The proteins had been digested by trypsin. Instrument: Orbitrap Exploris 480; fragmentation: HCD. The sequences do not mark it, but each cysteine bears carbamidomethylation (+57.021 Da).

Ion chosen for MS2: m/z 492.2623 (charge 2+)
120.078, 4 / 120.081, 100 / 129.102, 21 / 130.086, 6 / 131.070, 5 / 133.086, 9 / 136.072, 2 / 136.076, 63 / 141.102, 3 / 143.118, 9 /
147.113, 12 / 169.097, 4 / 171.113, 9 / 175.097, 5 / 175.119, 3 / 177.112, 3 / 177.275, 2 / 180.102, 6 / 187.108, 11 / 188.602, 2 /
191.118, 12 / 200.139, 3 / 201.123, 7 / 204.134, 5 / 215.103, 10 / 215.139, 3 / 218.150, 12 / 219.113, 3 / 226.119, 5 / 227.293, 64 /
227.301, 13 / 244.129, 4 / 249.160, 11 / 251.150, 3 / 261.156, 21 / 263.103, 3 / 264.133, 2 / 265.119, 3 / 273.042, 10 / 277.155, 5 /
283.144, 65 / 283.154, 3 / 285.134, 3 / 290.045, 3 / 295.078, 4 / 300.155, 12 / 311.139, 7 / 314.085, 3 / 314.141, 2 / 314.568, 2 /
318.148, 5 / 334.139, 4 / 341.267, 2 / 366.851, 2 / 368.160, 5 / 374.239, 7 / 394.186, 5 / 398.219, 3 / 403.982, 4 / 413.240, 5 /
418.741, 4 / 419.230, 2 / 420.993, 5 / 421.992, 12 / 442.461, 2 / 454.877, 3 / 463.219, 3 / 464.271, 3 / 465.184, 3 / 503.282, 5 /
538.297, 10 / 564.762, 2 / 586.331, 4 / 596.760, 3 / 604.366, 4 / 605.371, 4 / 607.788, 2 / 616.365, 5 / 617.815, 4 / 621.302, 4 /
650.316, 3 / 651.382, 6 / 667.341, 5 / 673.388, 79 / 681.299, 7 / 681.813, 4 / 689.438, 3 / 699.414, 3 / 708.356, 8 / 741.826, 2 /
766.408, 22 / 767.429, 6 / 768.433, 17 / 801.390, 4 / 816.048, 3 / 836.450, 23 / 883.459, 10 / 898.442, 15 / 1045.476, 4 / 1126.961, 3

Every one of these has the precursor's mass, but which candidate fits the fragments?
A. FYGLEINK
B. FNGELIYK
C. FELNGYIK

A

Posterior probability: 0.99
Annotation:
- imm. F, 120.081
- y6, 673.388
- a2, 283.144
- imm. Y, 136.076
- y7, 836.450
- y2, 261.156
- y1-H2O, 129.102
- y1, 147.113
- internal GLE, 300.155
- internal GL-CO, 143.118
- internal GL, 171.113
- b2, 311.139
- y3, 374.239
- y1-NH3, 130.086
- internal GLEI, 413.240
- y4, 503.282
- b3, 368.160
- y5, 616.365
- y2-NH3, 244.129
- internal YGLE, 463.219